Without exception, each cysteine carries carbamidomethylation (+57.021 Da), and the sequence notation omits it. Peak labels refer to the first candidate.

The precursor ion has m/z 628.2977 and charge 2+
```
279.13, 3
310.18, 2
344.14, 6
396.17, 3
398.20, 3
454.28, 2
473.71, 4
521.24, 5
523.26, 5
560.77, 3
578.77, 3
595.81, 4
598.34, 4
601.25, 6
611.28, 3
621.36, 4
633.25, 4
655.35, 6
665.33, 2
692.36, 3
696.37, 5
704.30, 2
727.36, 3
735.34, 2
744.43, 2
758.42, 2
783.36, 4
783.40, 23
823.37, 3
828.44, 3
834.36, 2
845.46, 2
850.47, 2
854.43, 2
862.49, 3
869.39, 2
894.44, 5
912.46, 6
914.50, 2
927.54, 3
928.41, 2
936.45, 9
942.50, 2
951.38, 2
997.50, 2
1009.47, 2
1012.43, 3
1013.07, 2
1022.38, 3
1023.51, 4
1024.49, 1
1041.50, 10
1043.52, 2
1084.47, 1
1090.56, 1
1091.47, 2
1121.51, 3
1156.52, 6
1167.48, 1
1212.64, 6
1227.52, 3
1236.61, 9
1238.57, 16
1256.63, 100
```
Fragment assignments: 310.18 y2 +YK, 655.35 y4 +MK(hib), 783.40 y5 +Q, 912.46 y6 +E, 1041.50 y7 +E, 521.24 y7++, 1156.52 y8 +D, 578.77 y8++, 601.25 b5, 473.71 b7++ +MK(hib), 894.44 y6-H2O, 1024.49 y7-NH3, 928.41 b7-H2O, 1091.47 b8-H2O
What it could be:
#1 VDEEQMK(hib)YK	fair, 80%
Measured neutral mass: 1254.581 Da

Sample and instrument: Taxonomy: Mus musculus. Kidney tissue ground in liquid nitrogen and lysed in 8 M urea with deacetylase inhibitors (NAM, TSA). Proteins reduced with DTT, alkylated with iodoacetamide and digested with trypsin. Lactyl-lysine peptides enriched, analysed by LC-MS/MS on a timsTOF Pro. Sample conditions: material: kidney. Protease used: trypsin. Recorded on timsTOF Pro. Where isotope peaks gave a fragment's charge, it was converted to its singly charged m/z.